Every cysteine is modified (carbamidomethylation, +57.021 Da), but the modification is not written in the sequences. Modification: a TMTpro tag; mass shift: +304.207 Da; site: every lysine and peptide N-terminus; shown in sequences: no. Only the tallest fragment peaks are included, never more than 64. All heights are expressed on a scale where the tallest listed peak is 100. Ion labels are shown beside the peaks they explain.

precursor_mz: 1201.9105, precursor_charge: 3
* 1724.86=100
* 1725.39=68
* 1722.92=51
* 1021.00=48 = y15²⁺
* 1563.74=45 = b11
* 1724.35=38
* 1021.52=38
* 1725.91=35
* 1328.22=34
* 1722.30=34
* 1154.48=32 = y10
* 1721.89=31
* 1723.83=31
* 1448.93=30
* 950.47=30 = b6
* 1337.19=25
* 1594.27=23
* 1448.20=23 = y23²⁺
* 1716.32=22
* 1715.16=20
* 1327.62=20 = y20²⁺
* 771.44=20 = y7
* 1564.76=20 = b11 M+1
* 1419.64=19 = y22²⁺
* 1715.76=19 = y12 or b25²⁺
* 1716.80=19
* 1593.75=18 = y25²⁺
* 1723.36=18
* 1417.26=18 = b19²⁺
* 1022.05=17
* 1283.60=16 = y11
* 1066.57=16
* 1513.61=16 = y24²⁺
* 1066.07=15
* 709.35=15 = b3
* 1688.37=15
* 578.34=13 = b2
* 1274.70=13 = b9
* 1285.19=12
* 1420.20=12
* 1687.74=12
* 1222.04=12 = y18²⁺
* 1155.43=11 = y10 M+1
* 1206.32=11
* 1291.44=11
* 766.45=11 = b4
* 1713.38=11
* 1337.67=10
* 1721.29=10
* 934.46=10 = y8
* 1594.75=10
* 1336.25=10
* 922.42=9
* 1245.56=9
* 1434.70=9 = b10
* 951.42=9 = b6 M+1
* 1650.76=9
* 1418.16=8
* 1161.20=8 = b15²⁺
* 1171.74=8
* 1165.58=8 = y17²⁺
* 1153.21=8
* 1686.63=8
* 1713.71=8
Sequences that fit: {"LCMGPSPNLCEPNNKEGYYGYTGAFR": "almost certain, 99%"}
Modified residues: only the fixed ones
Formula: C146[13C]14H241N37[15N]4O47S3
Calculated monoisotopic mass: 3602.7242 Da
Explained intensity: 35%
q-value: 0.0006
Observed mass: 3602.710 Da
Residues the ladder does not order: P5-S6, P7-N8, P12-K15, G17-Y18, G20-R26

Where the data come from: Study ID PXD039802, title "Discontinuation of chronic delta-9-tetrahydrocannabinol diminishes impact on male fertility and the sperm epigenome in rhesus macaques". Organism: Macaca mulatta. Sample conditions: run type: fraction series; material: seminal fluid; mixed conditions: pre-THC, moderate THC, heavy THC and post-discontinuation samples plus pooled reference. Digestion protease: trypsin. For these measurements the instrument was Orbitrap Fusion. The fragment scans are low resolution (about ±0.5 m/z).